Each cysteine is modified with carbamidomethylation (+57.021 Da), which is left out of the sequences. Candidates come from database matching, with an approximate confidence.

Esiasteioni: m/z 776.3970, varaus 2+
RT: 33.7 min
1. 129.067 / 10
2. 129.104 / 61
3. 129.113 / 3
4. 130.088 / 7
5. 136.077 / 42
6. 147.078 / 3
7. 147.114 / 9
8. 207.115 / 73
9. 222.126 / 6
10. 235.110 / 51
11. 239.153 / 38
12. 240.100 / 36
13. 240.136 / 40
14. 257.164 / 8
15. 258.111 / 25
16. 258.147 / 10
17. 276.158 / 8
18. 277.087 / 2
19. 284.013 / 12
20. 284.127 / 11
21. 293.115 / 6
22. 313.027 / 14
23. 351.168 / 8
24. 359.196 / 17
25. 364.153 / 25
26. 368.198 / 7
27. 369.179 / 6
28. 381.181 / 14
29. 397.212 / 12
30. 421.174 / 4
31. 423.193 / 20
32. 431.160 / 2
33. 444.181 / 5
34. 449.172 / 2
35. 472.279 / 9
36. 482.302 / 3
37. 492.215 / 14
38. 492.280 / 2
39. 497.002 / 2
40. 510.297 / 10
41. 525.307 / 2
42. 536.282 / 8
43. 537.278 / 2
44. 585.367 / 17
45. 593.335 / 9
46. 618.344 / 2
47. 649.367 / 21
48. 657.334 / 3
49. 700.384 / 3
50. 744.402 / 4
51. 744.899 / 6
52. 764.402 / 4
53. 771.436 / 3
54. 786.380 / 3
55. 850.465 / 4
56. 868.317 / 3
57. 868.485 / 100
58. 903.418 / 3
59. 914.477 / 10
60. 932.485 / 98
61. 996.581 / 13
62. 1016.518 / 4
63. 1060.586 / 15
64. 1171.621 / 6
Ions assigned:
m/z 147.114: y_1+
m/z 276.158: y_2+
m/z 423.193: y_3+
m/z 536.282: y_4+
m/z 649.367: y_5+
m/z 764.402: y_6+
m/z 932.485: y_8+
m/z 1060.586: y_9+
m/z 235.110: b_2+
m/z 364.153: b_3+
m/z 492.215: b_4+
m/z 903.418: b_8+
m/z 1016.518: b_9+
m/z 129.104: y_1-H2O+
m/z 130.088: y_1-NH3+
m/z 258.147: y_2-H2O+
m/z 359.196: y_3-CH4SO+
m/z 472.279: y_4-CH4SO+
m/z 585.367: y_5-CH4SO+
m/z 771.436: y_7-CH4SO+
m/z 868.485: y_8-CH4SO+
m/z 914.477: y_8-H2O+
m/z 996.581: y_9-CH4SO+
m/z 1171.621: y_10-NH3+
m/z 207.115: a_2+
m/z 744.402: parent-CH4SO++
m/z 240.100: int EQ-H2O
m/z 257.164: int QK
m/z 258.111: int EQ
m/z 277.087: int M(+15.99)E
m/z 284.127: int PAD
m/z 293.115: int YE
m/z 397.212: int PADL
m/z 421.174: int YEQ
m/z 510.297: int PADLL
m/z 657.334: int PADLLM(+15.99)
m/z 136.077: imm. Y
m/z 744.899: parent-CH4SO++ iso1
Proposed peptides:
1. AYEQKPADLLM(+15.99)EK: 0.99
Bond coverage: 10 of 12
Protein's organism: Homo sapiens
Measured neutral mass: 1550.779 Da
Stretches of unproven order: A1-Y2, P6-A7

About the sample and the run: The sample originates from Homo sapiens. The protease used was trypsin. The fragmentation method was HCD.